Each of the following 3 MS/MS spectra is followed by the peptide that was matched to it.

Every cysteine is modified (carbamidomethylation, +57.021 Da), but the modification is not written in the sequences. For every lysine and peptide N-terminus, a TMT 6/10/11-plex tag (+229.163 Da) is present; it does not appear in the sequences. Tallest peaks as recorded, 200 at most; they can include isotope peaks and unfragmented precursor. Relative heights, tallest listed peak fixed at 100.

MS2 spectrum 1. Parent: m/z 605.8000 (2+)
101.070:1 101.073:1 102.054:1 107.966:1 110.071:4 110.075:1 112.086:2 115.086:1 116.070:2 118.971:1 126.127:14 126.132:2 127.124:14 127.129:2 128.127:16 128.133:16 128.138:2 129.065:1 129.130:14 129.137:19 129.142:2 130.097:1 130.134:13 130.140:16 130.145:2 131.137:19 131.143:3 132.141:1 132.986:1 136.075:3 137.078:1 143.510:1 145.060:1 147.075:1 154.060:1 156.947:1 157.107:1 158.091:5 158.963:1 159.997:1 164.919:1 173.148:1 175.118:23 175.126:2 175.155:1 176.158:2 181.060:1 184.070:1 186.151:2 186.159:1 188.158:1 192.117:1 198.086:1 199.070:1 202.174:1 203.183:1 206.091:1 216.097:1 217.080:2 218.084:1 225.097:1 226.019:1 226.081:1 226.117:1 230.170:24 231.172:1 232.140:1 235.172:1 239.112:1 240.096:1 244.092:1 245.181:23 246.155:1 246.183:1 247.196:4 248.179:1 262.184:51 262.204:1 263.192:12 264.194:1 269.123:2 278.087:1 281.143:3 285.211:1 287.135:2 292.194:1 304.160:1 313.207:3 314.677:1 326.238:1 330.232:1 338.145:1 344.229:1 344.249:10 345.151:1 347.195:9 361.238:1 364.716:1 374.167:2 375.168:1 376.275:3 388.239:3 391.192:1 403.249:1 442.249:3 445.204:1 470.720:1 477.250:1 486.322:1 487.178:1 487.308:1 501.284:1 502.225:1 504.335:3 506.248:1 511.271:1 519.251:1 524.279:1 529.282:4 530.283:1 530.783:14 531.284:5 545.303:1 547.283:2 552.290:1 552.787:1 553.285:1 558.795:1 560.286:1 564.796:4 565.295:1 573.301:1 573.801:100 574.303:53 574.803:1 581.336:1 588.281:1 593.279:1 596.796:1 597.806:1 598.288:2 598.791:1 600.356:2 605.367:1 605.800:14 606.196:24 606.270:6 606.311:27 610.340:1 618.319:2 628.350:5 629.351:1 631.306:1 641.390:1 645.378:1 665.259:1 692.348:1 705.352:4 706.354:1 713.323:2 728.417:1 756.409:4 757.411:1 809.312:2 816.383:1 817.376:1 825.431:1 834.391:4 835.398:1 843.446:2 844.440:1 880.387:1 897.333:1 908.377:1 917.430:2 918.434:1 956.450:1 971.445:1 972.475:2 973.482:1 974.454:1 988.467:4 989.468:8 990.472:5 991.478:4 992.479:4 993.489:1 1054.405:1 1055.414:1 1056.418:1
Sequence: M[+15.9949]ESVQSER [0.90]
Ions assigned: 101.07 is imm. Q | 102.05 is imm. E | 112.09 is imm. R-17 | 126.13 is reporter | 126.13 is reporter | 127.12 is reporter | 127.13 is reporter | 128.13 is reporter | 128.13 is reporter | 128.14 is reporter | 129.13 is reporter | 129.14 is reporter | 129.14 is reporter | 130.13 is reporter | 130.14 is reporter | 130.15 is reporter | 131.14 is reporter | 131.14 is reporter | 132.14 is reporter isotope | 157.11 is y1-18 | 158.09 is y1-17 | 175.12 is y1 | 230.17 is tag ion | 231.17 is tag ion isotope | 287.14 is y2-17 | 304.16 is y2 | 374.17 is y3-17 | 375.17 is y3-17 isotope | 391.19 is y3 | 442.25 is b2-64 | 502.23 is y4-17 | 506.25 is b2 | 519.25 is y4 | 529.28 is b3-64 | 530.28 is b3-64 isotope | 573.80 is parent-64^2 | 574.30 is parent-64^2 isotope | 574.80 is parent-64^2 2nd isotope | 593.28 is b3 | 596.80 is parent-18^2 | 605.80 is parent^2 | 618.32 is y5 | 628.35 is b4-64 | 629.35 is b4-64 isotope | 692.35 is b4 | 705.35 is y6 | 706.35 is y6 isotope | 756.41 is b5-64 | 757.41 is b5-64 isotope | 816.38 is y7-18 | 817.38 is y7-17 | 834.39 is y7 | 835.40 is y7 isotope | 972.48 is b7-64 | 973.48 is b7-64 isotope

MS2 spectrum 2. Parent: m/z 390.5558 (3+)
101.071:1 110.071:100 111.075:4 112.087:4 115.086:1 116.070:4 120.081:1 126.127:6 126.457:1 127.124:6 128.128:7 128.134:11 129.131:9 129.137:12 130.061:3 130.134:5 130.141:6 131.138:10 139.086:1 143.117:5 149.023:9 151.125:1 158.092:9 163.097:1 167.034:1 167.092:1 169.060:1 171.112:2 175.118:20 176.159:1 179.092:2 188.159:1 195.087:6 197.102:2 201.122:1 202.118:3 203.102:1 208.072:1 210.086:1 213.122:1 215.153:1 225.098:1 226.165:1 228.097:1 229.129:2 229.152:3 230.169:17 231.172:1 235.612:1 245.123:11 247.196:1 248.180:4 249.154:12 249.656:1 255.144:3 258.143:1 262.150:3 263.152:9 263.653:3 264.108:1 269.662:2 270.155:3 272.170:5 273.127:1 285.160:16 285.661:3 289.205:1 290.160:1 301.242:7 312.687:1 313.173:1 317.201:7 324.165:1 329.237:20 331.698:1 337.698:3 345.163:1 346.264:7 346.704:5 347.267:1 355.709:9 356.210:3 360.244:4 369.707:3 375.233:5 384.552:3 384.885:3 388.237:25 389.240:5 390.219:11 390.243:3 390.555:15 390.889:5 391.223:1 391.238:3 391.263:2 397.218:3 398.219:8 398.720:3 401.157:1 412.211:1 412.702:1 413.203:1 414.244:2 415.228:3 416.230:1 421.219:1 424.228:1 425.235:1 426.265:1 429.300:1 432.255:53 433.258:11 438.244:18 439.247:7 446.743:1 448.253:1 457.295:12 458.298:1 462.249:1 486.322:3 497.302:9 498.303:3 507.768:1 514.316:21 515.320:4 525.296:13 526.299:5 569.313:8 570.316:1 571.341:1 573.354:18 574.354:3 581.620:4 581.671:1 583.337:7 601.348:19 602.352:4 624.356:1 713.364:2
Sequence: VQGSHGLSR [0.99]
Ions assigned: 101.07 is imm. Q | 110.07 is imm. H | 111.08 is imm. H isotope | 112.09 is imm. R-17 | 126.13 is reporter | 127.12 is reporter | 128.13 is reporter | 128.13 is reporter | 129.13 is reporter | 129.14 is reporter | 130.13 is reporter | 130.14 is reporter | 131.14 is reporter | 143.12 is GL-28 internal | 158.09 is y1-17 | 167.09 is HG-28 internal | 171.11 is GL internal | 175.12 is y1 | 195.09 is HG internal | 197.10 is SH-28 internal | 201.12 is LS internal | 225.10 is SH internal | 230.17 is tag ion | 231.17 is tag ion isotope | 245.12 is y2-17 | 258.14 is GLS internal | 262.15 is y2 | 285.16 is y5^2 | 285.66 is y5^2 isotope | 301.24 is a1 | 329.24 is b1 | 369.71 is b5^2 | 375.23 is y3 | 384.55 is parent-18^3 | 384.89 is parent-18^3 isotope | 390.56 is parent^3 | 390.89 is parent^3 isotope | 391.22 is parent^3 2nd isotope | 398.22 is b6^2 | 398.72 is b6^2 isotope | 412.21 is y8-18^2 | 412.70 is y8-17^2 | 413.20 is y8-17^2 isotope | 414.24 is y4-18 | 415.23 is y4-17 | 416.23 is y4-17 isotope | 421.22 is y8^2 | 429.30 is a2 | 432.26 is y4 | 433.26 is y4 isotope | 457.30 is b2 | 458.30 is b2 isotope | 486.32 is a3 | 514.32 is b3 | 515.32 is b3 isotope | 569.31 is y5 | 570.32 is y5 isotope | 573.35 is a4 | 574.35 is a4 isotope | 583.34 is b4-18 | 601.35 is b4 | 602.35 is b4 isotope | 713.36 is y7

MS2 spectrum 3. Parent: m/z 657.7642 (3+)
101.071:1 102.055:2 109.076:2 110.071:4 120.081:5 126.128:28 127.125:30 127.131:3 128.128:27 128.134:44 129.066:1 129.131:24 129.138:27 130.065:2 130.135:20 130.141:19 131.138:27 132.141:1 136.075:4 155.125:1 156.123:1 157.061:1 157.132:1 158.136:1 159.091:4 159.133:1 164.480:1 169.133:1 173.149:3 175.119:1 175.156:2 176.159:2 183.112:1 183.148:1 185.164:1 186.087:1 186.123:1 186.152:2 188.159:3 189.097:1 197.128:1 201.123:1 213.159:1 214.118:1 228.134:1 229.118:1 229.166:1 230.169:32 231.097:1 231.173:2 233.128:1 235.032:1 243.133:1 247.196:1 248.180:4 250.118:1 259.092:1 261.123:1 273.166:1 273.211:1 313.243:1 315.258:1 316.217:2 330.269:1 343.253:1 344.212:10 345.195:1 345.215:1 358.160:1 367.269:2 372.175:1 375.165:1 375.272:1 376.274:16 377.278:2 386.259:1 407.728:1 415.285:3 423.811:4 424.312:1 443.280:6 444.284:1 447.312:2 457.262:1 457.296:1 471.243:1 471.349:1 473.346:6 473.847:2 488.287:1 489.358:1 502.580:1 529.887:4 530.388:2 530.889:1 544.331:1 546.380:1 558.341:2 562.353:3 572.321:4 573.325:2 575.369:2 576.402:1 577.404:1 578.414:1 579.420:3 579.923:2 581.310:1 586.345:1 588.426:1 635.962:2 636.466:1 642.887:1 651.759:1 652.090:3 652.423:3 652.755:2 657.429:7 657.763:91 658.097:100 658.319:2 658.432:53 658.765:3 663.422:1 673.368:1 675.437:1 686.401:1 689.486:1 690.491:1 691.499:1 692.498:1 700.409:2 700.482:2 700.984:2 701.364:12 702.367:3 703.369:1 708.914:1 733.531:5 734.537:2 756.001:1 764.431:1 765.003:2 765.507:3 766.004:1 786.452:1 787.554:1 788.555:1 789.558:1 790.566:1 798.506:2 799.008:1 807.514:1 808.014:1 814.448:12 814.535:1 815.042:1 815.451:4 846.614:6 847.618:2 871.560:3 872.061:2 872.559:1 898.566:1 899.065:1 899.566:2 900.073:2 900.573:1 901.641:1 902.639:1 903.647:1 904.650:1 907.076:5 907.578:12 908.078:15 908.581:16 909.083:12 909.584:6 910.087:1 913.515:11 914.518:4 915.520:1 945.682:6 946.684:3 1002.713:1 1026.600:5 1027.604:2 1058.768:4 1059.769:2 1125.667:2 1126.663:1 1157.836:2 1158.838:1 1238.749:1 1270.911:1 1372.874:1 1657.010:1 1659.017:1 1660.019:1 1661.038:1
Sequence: NVEELVIVLKK [0.99]
Ions assigned: 102.06 is imm. E | 126.13 is reporter | 127.13 is reporter | 127.13 is reporter | 128.13 is reporter | 128.13 is reporter | 129.13 is reporter | 129.14 is reporter | 130.14 is reporter | 130.14 is reporter | 131.14 is reporter | 132.14 is reporter isotope | 185.16 is LV-28 internal | 201.12 is VE-28 internal | 213.16 is LV internal | 229.12 is VE internal | 230.17 is tag ion | 231.10 is EE-28 internal | 231.17 is tag ion isotope | 243.13 is EL internal | 259.09 is EE internal | 316.22 is a1 | 344.21 is b1 | 345.22 is b1 isotope | 358.16 is VEE internal | 367.27 is y2^2 | 372.18 is EEL internal | 376.27 is y1 | 377.28 is y1 isotope | 415.29 is a2 | 423.81 is y3^2 | 424.31 is y3^2 isotope | 443.28 is b2 | 444.28 is b2 isotope | 471.24 is VEEL internal | 471.35 is LK internal | 473.35 is y4^2 | 473.85 is y4^2 isotope | 529.89 is y5^2 | 530.39 is y5^2 isotope | 530.89 is y5^2 2nd isotope | 544.33 is a3 | 572.32 is b3 | 573.33 is b3 isotope | 579.42 is y6^2 | 579.92 is y6^2 isotope | 635.96 is y7^2 | 636.47 is y7^2 isotope | 651.76 is parent-18^3 | 652.09 is parent-17^3 | 652.42 is parent-17^3 isotope | 652.76 is parent-17^3 2nd isotope | 657.76 is parent^3 | 658.10 is parent^3 isotope | 658.43 is parent^3 2nd isotope | 658.77 is parent^3 3rd isotope | 673.37 is a4 | 700.48 is y8^2 | 700.98 is y8^2 isotope | 701.36 is b4 | 702.37 is b4 isotope | 703.37 is b4 2nd isotope | 733.53 is y2 | 734.54 is y2 isotope | 756.00 is y9-18^2 | 765.00 is y9^2 | 765.51 is y9^2 isotope | 766.00 is y9^2 2nd isotope | 786.45 is a5 | 798.51 is b10^2 | 799.01 is b10^2 isotope | 814.45 is b5 | 814.54 is y10^2 | 815.04 is y10^2 isotope | 815.45 is b5 isotope | 846.61 is y3 | 847.62 is y3 isotope | 913.52 is b6 | 914.52 is b6 isotope | 915.52 is b6 2nd isotope | 945.68 is y4 | 946.68 is y4 isotope | 1026.60 is b7 | 1027.60 is b7 isotope | 1058.77 is y5 | 1059.77 is y5 isotope | 1125.67 is b8 | 1126.66 is b8 isotope | 1157.84 is y6 | 1158.84 is y6 isotope | 1238.75 is b9 | 1270.91 is y7

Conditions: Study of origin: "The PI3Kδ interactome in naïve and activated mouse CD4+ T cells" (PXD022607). The sample under study is from Mus musculus. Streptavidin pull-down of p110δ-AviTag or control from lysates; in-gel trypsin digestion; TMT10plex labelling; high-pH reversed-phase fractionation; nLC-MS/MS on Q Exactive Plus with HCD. Experimental condition: material: CD4+ T cell blasts; extract: streptavidin affinity purification; mixed: p110δ-AviTag vs control pull-down, unstimulated vs TCR-stimulated. For digestion, trypsin was used. For these measurements the instrument was Q Exactive Plus and fragmentation was done by HCD.